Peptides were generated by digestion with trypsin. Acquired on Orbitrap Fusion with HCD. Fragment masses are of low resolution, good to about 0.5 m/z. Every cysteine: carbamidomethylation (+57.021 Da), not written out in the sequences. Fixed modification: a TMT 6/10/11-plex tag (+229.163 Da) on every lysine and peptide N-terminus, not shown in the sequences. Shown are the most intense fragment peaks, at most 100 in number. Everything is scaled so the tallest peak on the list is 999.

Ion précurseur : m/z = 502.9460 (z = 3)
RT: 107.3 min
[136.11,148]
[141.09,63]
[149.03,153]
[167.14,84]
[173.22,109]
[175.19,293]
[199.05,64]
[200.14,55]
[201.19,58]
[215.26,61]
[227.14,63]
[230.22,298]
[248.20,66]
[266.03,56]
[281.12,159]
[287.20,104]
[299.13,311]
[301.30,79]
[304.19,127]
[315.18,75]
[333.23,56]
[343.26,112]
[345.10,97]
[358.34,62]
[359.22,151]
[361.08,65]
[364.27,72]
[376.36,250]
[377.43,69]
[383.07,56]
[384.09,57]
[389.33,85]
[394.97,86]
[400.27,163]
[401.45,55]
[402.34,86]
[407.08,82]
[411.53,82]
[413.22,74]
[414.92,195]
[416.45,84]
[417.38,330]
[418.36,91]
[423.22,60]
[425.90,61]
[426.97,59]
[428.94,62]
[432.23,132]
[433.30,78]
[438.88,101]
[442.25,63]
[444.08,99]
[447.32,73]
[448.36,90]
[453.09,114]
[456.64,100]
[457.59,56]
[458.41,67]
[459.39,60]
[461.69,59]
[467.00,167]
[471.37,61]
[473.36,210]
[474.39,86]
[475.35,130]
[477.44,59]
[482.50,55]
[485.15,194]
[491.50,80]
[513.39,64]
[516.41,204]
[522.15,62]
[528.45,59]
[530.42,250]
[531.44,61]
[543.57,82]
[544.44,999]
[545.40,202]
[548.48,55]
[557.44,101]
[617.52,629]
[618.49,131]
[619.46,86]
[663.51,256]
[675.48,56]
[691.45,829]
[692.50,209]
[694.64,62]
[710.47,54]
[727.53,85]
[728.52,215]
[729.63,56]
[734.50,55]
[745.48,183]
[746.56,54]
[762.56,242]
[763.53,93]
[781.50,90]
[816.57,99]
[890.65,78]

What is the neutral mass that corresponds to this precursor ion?
The value is 1505.816 Da, the product of (m/z − 1.00728) and 3.

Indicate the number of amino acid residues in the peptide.
The peptide is 11 residues long.

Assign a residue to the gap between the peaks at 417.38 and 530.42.
Difference 113.04, in line with leucine or isoleucine (L/I) (residue mass 113.08).

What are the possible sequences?
1. WGAFAQSILER, very high, 99%

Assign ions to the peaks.
y1 (175.19); y2-NH3 (287.20); y2 (304.19); y3 (417.38); y3+i (418.36); b2 (473.36); b2+i (474.39); y8²⁺ (482.50); y4-NH3 (513.39); a3 (516.41); y4 (530.42); y4+i (531.44); b3 (544.44); b3+i (545.40); y5 (617.52); y5+i (618.49); a4 (663.51); b4 (691.45); b4+i (692.50); y6-NH3 (728.52); y6-NH3+i (729.63); y6 (745.48); y6+i (746.56); b5 (762.56); b5+i (763.53); y7 (816.57); b6 (890.65)

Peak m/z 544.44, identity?
m/z 544.44 is labelled b3, which refers to the first 3 residues (WGA), charge 1+.

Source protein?
DNA topoisomerase 3-alpha (TOP3A, Q13472), residues 389 to 399.

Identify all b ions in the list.
b2, b3, b4, b5 and b6.

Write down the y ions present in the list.
y1, y2, y3, y4, y5, y6, y7 and y8.